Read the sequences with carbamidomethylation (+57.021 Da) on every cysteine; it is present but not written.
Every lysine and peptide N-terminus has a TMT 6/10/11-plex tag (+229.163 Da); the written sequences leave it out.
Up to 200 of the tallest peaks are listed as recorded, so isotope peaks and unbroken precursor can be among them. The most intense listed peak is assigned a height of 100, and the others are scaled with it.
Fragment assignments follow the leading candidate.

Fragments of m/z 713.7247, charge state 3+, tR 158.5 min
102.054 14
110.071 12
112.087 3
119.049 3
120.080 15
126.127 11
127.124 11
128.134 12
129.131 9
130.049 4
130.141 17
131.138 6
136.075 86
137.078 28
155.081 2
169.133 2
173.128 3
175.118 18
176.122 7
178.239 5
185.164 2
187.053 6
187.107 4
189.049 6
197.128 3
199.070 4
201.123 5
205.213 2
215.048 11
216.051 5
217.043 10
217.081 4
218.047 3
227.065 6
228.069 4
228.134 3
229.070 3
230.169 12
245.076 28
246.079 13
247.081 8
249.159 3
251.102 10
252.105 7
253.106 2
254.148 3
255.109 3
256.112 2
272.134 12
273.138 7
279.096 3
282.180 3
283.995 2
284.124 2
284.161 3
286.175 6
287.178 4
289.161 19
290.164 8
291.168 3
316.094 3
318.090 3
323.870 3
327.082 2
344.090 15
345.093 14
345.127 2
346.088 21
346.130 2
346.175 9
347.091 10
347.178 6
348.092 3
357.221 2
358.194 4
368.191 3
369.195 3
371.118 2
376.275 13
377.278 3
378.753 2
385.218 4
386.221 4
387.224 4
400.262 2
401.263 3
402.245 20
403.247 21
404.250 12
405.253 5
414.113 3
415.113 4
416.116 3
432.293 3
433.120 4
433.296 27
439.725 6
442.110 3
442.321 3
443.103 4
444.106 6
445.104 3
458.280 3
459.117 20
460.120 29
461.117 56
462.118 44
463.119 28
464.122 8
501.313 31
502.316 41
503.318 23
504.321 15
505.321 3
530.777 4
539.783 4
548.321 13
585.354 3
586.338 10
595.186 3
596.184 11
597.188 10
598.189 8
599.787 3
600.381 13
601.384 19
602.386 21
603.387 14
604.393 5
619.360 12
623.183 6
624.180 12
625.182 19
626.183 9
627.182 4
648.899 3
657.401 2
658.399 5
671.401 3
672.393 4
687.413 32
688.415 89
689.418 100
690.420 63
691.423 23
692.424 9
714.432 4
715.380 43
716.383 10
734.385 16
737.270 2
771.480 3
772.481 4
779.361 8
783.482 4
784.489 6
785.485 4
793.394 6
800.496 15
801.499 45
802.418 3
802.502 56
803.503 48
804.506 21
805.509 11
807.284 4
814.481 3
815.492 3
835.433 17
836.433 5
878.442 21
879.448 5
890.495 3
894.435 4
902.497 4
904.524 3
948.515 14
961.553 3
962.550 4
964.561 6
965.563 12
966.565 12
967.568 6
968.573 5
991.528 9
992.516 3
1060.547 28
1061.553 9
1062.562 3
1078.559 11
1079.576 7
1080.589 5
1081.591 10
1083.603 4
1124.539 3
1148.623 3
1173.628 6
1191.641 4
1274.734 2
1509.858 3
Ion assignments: 376.275 = y1, 433.296 = y2, 548.321 = y3, 619.360 = y4, 734.385 = y5, 835.433 = y6, 948.515 = y7, 1148.623 = y9, 458.280 = b2, 586.338 = b3, 715.380 = b4, 878.442 = b5, 991.528 = b6, 1078.559 = b7, 1191.641 = b8, 1060.547 = b7-H2O, 1173.628 = b8-H2O, 102.054 = imm(E), 136.075 = imm(Y), 230.169 = cleaved tag, 126.127 = reporter, 127.124 = reporter, 128.134 = reporter, 129.131 = reporter, 130.141 = reporter, 131.138 = reporter, 377.278 = y1 M+1, 716.383 = b4 M+1, 836.433 = y6 M+1, 879.448 = b5 M+1, 1061.553 = b7-H2O M+1, 1062.562 = b7-H2O M+2
Peptide: DIQEYLSILTDADGK (prob. 99%)
PTMs: only the fixed ones; Monoisotopic mass: 2138.1513 Da; Mass error: +0.5 ppm; Matched intensity: 21%; Bonds covered: 13 of 14; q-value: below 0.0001; Species: Felis catus

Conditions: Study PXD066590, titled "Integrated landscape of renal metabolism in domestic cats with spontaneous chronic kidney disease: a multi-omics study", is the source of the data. The sample was taken from Felis catus. The digesting enzyme was trypsin. Mass spectrometer: Orbitrap Fusion Lumos.